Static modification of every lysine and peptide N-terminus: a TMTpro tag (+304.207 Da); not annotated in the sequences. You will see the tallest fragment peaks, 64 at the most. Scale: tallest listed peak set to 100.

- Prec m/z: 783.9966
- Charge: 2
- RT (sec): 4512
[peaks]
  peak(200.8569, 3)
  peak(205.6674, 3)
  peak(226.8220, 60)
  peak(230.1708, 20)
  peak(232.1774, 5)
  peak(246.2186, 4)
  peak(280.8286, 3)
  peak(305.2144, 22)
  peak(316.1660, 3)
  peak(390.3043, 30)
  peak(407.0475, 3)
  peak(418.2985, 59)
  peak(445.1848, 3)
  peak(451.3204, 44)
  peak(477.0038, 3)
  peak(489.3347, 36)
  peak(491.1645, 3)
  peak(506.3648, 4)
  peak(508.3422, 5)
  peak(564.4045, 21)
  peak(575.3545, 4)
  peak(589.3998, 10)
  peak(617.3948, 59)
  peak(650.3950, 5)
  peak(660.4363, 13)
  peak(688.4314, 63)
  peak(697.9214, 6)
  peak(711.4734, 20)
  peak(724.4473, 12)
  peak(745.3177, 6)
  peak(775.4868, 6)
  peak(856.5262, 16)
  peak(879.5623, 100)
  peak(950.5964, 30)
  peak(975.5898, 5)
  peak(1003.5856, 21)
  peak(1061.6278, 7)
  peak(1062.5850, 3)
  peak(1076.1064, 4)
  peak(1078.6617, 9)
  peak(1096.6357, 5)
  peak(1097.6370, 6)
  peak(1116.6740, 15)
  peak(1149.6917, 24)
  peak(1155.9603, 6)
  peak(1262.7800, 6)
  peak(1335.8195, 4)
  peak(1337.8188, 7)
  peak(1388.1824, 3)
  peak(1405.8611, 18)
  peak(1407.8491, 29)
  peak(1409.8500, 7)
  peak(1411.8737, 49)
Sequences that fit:
1. IAQAPAFLK (99%)
Mods: only the fixed ones; Molecular formula: C62[13C]14H125N13[15N]4O17; Monoisotopic mass: 1565.9790 Da; Precursor error: -0.3 ppm; Bonds covered: 7 of 8; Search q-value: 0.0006
Fragment matches: [(305.2144, "whole tag"), (316.1660, "internal-PAF"), (390.3043, "a1"), (418.2985, "b1"), (451.3204, "y1"), (489.3347, "b2"), (564.4045, "y2"), (575.3545, "y8^2+"), (589.3998, "a3"), (617.3948, "b3"), (660.4363, "a4"), (688.4314, "b4"), (711.4734, "y3"), (775.4868, "precursor-17^2+"), (856.5262, "b6"), (879.5623, "y5"), (950.5964, "y6"), (975.5898, "a7"), (1003.5856, "b7"), (1061.6278, "y7-17"), (1078.6617, "y7"), (1116.6740, "b8"), (1149.6917, "y8")]

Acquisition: Proteolysis was carried out with trypsin. MS used: Orbitrap Fusion Lumos.